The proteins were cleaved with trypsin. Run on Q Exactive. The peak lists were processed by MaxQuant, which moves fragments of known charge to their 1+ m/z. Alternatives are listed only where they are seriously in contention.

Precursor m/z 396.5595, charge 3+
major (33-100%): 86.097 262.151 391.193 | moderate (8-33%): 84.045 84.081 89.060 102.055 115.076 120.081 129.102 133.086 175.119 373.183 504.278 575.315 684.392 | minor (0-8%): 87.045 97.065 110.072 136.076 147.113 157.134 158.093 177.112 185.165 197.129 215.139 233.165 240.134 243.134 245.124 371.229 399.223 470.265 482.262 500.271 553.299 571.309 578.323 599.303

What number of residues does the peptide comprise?
Number of residues: 10.

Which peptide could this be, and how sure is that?
IKELEAIESR (95%)

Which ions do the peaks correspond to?
| m/z | ion |
|---|---|
| 86.097 | imm(L/I) |
| 391.193 | y3 |
| 262.151 | y2 |
| 504.278 | y4 |
| 575.315 | y5 |
| 84.081 | imm(K-NH3) |
| 175.119 | y1 |
| 102.055 | imm(E) |
| 373.183 | y3-H2O |
| 684.392 | b6 |
| 84.045 | imm(E-H2O) |
| 158.093 | y1-NH3 |
| 371.229 | b3 |
| 215.139 | internal EL-CO |
| 500.271 | internal KELE |
| 245.124 | y2-NH3 |
| 177.112 | b3-H2O++ |
| 243.134 | internal EL |